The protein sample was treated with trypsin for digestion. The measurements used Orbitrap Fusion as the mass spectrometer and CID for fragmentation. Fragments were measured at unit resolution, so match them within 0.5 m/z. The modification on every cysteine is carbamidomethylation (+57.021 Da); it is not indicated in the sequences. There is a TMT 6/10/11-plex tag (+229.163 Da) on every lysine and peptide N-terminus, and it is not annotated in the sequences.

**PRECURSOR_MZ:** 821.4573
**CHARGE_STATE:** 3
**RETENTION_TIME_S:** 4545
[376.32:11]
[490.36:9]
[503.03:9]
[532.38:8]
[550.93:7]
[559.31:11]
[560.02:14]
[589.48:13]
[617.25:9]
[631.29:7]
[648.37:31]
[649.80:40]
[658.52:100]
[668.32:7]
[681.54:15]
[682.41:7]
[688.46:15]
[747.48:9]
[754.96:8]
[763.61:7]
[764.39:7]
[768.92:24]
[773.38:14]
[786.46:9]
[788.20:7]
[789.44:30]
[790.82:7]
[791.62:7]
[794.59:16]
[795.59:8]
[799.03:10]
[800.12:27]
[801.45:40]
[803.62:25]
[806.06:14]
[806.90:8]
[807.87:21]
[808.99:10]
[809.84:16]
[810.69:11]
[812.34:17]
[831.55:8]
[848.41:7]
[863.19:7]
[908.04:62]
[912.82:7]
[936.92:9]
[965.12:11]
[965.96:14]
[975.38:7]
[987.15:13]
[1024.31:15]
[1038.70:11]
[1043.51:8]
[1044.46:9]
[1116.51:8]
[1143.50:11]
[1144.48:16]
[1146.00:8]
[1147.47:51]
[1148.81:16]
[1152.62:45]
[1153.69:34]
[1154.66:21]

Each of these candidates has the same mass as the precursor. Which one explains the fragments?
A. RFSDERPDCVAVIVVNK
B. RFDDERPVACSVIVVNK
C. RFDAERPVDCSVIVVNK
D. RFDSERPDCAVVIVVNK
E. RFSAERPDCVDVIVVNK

Best fit: C
Tally of matched b and y ions: 13 for A, 17 for B, 19 for C, 15 for D and 10 for E.

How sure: near certain
Identified fragments: b9++ or b15+++ at 658.52, y14++ at 908.04, y8 at 1147.47, y5 at 801.45, b3 at 648.37, y12++ at 807.87, y4 at 688.46, y10++ at 681.54, y15++ at 965.96, b15++ at 987.15, y3 at 589.48, y1 at 376.32, y2 at 490.36, b16++ at 1044.46, b6++ at 503.03, b12++ at 831.55, b5 at 848.41, b3-NH3 at 631.29